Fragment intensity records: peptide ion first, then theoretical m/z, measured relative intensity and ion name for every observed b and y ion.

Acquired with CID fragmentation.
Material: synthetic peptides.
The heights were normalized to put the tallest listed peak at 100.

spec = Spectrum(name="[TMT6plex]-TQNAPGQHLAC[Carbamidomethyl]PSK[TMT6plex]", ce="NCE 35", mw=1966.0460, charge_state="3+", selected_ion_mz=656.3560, productMz=np.array([331.22,360.70,376.28,459.28,463.31,521.29,532.28,560.36,573.32,585.32,588.82,613.83,624.34,644.36,662.36,697.87,704.35,720.39,741.41,791.43,796.40,798.43,904.51,926.49,1041.57,1063.55]), intensity=np.array([1,4,6,2,5,11,100,83,4,2,65,3,84,26,2,2,66,52,1,69,1,4,21,25,2,4]), ann=["b1","y4^2","y1","b2","y2","y7^2","b8^2","y3","b3","y8^2","b9^2","y9^2","b10^2","b4","y10^2","y11^2","b11^2","y4","b5","y5","b13^2","b6","y6","b7","y7","b8"])

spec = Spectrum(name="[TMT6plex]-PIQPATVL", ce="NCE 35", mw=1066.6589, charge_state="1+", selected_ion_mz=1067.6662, productMz=np.array([440.31,500.31,568.37,628.37,665.42,736.46,837.50,936.57]), intensity=np.array([23,2,100,1,4,26,54,76]), ann=["b2","y5","b3","y6","b4","b5","b6","b7"])

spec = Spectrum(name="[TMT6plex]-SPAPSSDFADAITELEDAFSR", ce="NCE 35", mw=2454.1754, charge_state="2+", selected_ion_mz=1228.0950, productMz=np.array([409.22,480.26,485.29,595.28,669.38,724.33,756.41,837.41,871.44,966.45,985.95,1018.50,1021.47,1067.50,1070.00,1089.54,1180.58,1204.57,1251.62,1275.61,1366.65,1388.69,1437.69,1489.74,1584.75,1618.78,1699.78,1731.86,1786.81,1860.91,1873.84,1970.90,1975.93]), intensity=np.array([2,40,16,15,4,7,4,22,68,6,13,8,1,30,10,10,14,98,100,15,16,18,10,4,68,12,6,4,5,10,2,26,24]), ann=["y3","y4","b3","y5","b5","y6","b6","y7","b7","y8","y18^2","b8","y19^2","y9","y20^2","b9","y10","b10","y11","b11","y12","b12","y13","b13","y14","b14","y15","b15","y16","b16","y17","y18","b17"])

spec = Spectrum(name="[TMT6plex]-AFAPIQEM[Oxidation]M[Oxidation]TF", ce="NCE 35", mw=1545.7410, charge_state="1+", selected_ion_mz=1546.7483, productMz=np.array([448.28,519.31,561.20,616.37,690.25,729.45,818.31,857.51,986.55,1028.44,1099.48,1133.59,1246.55,1280.62,1381.67]), intensity=np.array([9,44,2,7,1,48,4,57,100,77,25,38,17,23,46]), ann=["b2","b3","y4","b4","y5","b5","y6","b6","b7","y8","y9","b8","y10","b9","b10"])

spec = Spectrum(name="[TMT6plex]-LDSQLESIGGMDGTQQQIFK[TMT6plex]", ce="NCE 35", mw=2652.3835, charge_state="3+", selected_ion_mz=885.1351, productMz=np.array([343.25,376.28,446.78,458.28,510.81,523.34,561.33,589.84,636.43,647.35,673.37,712.87,741.38,764.49,769.90,786.46,826.44,869.95,892.55,915.50,934.47,1002.53,1020.60,1055.05,1098.56,1115.61,1121.65,1156.08,1172.64,1178.67,1229.66,1293.70,1360.70,1475.72,1532.75,1538.78,1633.79,1761.85]), intensity=np.array([1,37,1,5,3,100,4,4,44,11,11,7,12,29,14,12,12,7,8,30,3,16,10,1,8,56,4,1,15,10,7,8,12,8,1,3,4,3]), ann=["b1","y1","y5^2","b2","y6^2","y2","y7^2","y8^2","y3","y9^2","b4","y10^2","y11^2","y4","y12^2","b5","y13^2","y14^2","y5","b6","y15^2","b7","y6","y17^2","y18^2","b8","y7","y19^2","b9","y8","b10","y9","b11","b12","b13","y12","b14","b15"])

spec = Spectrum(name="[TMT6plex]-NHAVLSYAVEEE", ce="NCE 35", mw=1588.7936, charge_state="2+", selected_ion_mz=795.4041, productMz=np.array([277.10,344.21,406.15,426.25,481.27,505.21,507.78,543.30,552.31,576.25,592.83,623.80,651.38,657.36,721.88,739.31,764.46,826.35,851.49,939.43,1014.56,1038.50,1085.59,1109.54,1184.66,1246.59,1313.71]), intensity=np.array([5,2,8,8,6,10,3,98,12,12,43,3,35,71,100,20,79,10,17,12,19,4,35,2,49,3,7]), ann=["y2","b1","y3","b6^2","b2","y4","b7^2","b8^2","b3","y5","b9^2","y11^2","b4","b10^2","b11^2","y6","b5","y7","b6","y8","b7","y9","b8","y10","b9","y11","b10"])

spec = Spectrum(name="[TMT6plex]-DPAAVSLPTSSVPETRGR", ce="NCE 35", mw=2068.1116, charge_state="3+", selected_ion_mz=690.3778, productMz=np.array([245.15,345.20,358.20,407.73,442.25,489.29,494.76,513.29,584.32,593.81,650.35,693.87,715.38,743.40,770.42,778.92,814.45,862.97,883.51,901.48,919.50,948.01,988.52,1089.56,1168.64,1186.62,1354.74]), intensity=np.array([4,16,6,2,2,3,2,6,20,19,4,2,20,2,15,4,4,100,23,3,3,3,2,1,1,6,1]), ann=["y4^2","b1","y6^2","y7^2","b2","y4","y9^2","b3","b4","y11^2","y12^2","y13^2","y6","y14^2","b6","y15^2","y7","y17^2","b7","y8","b16^2","b17^2","y9","y10","b10","y11","b12"])

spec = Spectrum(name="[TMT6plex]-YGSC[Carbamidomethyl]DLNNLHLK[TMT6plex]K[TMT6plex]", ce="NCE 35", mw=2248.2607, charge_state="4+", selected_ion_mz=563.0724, productMz=np.array([328.56,366.26,367.27,376.28,393.23,404.27,423.81,442.29,450.26,479.98,492.34,518.32,537.29,548.88,605.91,619.69,625.34,662.93,697.32,702.33,719.47,733.53,758.87,776.98,812.34,925.43,1039.47,1153.51,1266.60]), intensity=np.array([19,7,35,9,7,7,78,12,4,64,100,2,10,37,46,8,15,42,13,14,5,1,5,2,59,13,6,6,4]), ann=["y4^3","y5^3","y2^2","y1","b1","y6^3","y3^2","y7^3","b2","y8^3","y4^2","y9^3","b3","y5^2","y6^2","y12^3","b12^3","y7^2","b4","b10^2","y8^2","y2","b11^2","y9^2","b5","b6","b7","b8","b9"])

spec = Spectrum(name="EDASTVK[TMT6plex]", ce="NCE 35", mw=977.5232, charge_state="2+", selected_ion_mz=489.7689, productMz=np.array([245.08,316.11,332.22,367.73,376.28,403.15,475.34,504.19,576.39,603.26,663.42,734.46]), intensity=np.array([3,5,2,1,100,6,41,5,18,21,11,4]), ann=["b2","b3","y4^2","y5^2","y1","b4","y2","b5","y3","b6","y4","y5"])

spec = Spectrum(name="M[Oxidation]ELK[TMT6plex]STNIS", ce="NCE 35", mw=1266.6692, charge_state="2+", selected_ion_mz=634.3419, productMz=np.array([277.09,333.18,374.22,390.17,417.73,434.22,468.26,496.30,521.26,525.28,560.82,581.82,747.43,834.46,878.51,935.51,991.60,1049.55]), intensity=np.array([2,2,2,4,1,2,2,3,6,19,19,100,11,3,7,8,4,2]), ann=["b2","y3","b4^2","b3","b5^2","y4","b6^2","y7^2","y5","b7^2","y8^2","b8^2","b4","b5","y6","b6","y7","b7"])

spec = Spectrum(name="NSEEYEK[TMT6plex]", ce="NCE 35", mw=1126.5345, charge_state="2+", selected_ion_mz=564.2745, productMz=np.array([202.08,331.12,376.28,460.17,463.74,505.32,507.25,623.23,668.38,752.27,797.42,926.47]), intensity=np.array([17,18,83,48,21,100,17,37,96,29,58,24]), ann=["b2","b3","y1","b4","y5^2","y2","y6^2","b5","y3","b6","y4","y5"])

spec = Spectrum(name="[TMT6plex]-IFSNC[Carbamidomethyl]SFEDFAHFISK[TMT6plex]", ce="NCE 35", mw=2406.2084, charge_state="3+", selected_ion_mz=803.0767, productMz=np.array([343.25,376.28,430.76,463.31,466.28,490.32,539.82,576.39,577.35,597.33,661.85,691.40,723.46,735.38,778.90,842.89,851.43,858.92,860.52,916.42,931.56,938.46,959.45,972.96,1016.48,1032.99,1078.62,1085.53,1193.65,1214.57,1322.69,1329.60,1476.67,1547.70]), intensity=np.array([10,24,30,52,3,8,15,100,22,8,6,8,100,42,6,85,12,2,36,72,12,14,11,35,11,16,4,8,2,10,2,27,11,36]), ann=["b1","y1","y5^2","y2","y6^2","b2","y7^2","y3","b3","y8^2","y9^2","b4","y4","y10^2","y11^2","b12^2","b5","y12^2","y5","b13^2","y6","b6","y14^2","b14^2","b15^2","y15^2","y7","b7","y8","b8","y9","b9","b10","b11"])

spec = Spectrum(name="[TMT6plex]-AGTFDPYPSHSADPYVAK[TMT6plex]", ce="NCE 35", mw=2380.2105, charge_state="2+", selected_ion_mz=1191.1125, productMz=np.array([376.28,447.31,459.28,546.38,606.34,651.82,700.87,709.44,721.37,788.37,806.50,818.42,830.93,836.89,918.43,921.52,967.96,981.49,992.56,1003.48,1041.01,1078.54,1079.59,1165.57,1216.65,1302.63,1303.68,1389.66,1400.74,1460.70,1575.73,1660.85,1934.91]), intensity=np.array([5,8,4,4,5,1,2,1,100,5,99,1,2,1,2,4,1,14,3,2,1,2,7,3,3,4,4,2,14,2,42,42,1]), ann=["y1","y2","b3","y3","b4","b10^2","y11^2","y4","b5","b13^2","y5","b6","y13^2","b14^2","b15^2","y6","b16^2","b7","y7","b17^2","y17^2","b8","y8","b9","y9","b10","y10","b11","y11","b12","b13","y13","b16"])

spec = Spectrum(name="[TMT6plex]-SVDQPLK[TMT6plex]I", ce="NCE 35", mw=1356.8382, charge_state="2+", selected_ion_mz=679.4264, productMz=np.array([317.20,416.27,471.79,489.36,521.33,531.30,602.44,613.88,659.36,699.50,756.41,827.56,869.49,942.58,1041.65]), intensity=np.array([7,7,2,10,2,100,6,60,22,29,3,43,6,9,5]), ann=["b1","b2","y6^2","y2","y7^2","b3","y3","b7^2","b4","y4","b5","y5","b6","y6","y7"])